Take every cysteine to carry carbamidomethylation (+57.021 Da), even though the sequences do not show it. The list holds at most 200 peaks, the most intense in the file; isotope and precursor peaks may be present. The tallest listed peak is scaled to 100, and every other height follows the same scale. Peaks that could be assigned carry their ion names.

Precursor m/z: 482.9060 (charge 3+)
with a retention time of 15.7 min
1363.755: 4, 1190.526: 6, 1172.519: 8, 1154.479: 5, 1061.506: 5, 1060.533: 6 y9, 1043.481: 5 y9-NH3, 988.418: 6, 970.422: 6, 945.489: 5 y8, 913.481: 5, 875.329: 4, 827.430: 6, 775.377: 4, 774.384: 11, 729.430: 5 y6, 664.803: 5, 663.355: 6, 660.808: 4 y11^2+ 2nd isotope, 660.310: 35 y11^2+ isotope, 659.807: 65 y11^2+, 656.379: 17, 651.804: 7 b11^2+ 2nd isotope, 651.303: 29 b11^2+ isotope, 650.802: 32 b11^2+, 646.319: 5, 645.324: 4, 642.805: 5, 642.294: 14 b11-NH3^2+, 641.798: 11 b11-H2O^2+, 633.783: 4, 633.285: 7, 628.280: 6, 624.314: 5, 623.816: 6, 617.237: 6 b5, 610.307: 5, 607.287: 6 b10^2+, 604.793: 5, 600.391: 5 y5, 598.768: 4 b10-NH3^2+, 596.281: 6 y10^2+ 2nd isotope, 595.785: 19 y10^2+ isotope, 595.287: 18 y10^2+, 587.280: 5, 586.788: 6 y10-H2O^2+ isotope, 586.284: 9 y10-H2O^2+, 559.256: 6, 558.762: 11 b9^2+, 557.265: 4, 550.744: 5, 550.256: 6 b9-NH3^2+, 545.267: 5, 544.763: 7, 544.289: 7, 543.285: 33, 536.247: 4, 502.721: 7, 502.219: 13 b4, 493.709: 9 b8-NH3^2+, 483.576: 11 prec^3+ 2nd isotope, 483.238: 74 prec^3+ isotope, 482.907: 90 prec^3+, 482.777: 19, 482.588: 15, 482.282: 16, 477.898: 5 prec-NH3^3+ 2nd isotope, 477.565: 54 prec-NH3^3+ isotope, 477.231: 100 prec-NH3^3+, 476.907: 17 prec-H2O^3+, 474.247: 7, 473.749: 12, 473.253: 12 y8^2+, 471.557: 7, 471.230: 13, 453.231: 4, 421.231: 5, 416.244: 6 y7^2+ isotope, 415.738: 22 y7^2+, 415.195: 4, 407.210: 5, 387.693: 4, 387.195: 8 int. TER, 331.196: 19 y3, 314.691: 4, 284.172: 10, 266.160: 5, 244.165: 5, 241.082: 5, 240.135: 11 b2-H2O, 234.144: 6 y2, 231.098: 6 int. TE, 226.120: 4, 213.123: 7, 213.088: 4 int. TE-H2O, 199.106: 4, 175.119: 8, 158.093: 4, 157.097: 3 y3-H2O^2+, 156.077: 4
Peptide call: KEEDDTERLPSK (very strong, 99%)
Elemental formula: C59H99N17O25; Error: -2.5 ppm; Intensity explained: 66%; Bond coverage: 10 of 11; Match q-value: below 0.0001; Precursor neutral mass: 1445.696 Da

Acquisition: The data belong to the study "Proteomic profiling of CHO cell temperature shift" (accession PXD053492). This one is from Cricetulus griseus. Conditions of this sample: strain: CHO-K1 (monoclonal antibody producing); material: cells; medium: SFM-II; treatment: 37 °C (no shift). The proteins had been digested by trypsin. Instrument = Orbitrap Eclipse; fragmentation = HCD.